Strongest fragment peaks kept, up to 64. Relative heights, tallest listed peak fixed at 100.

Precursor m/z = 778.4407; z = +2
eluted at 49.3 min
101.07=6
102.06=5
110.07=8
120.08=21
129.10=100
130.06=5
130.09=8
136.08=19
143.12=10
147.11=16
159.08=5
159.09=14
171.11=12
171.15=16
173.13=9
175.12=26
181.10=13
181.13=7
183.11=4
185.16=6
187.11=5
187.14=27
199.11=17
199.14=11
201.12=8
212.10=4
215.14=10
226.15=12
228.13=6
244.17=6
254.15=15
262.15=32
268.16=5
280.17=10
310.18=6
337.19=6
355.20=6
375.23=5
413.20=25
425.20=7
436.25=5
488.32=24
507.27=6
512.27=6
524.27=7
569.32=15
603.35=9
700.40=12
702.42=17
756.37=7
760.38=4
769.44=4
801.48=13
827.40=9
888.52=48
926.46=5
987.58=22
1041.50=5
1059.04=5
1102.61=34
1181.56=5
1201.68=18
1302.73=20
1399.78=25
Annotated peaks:
y(1) 175.12
y(3) 375.23
y(4) 488.32
y(5) 603.35
y(6) 702.42
y(7) 801.48
y(8) 888.52
y(9) 987.58
y(10) 1102.61
y(11) 1201.68
y(12) 1302.73
y(13) 1399.78
y(13)++ 700.40
b(2) 254.15
b(3) 355.20
b(3)-H2O 337.19
b(4)-H2O 436.25
a(1) 129.10
a(2) 226.15
internal PT-CO 171.11
internal VV-CO 171.15
internal TV-CO 173.13
internal PT-H2O 181.10
internal TV-H2O 183.11
internal VS 187.11
internal LT-CO 187.14
internal PT 199.11
internal VV 199.14
internal TV 201.12
internal LT 215.14
internal PTVD 413.20
internal PTVDV 512.27
Candidate: [Carbamidomethyl]-VPTVDVSVVDLTVR
Certainty: 0.85
Close rivals: none found
Mods: carbamidomethylation on the N-terminus; Chemical formula: C68H118N18O23; Monoisotopic mass: 1554.8617 Da; Precursor mass error: +3.3 ppm; Bonds covered: 12 of 13; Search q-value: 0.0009; Precursor neutral mass: 1554.867 Da; Order not fixed by the main ion series: T12-V13

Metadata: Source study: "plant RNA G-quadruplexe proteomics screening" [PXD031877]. The sample under study is from Arabidopsis thaliana. Recorded for this sample: material: 7-day-old seedling lysate. The proteins were cleaved with trypsin. Acquisition was done on Q Exactive HF-X.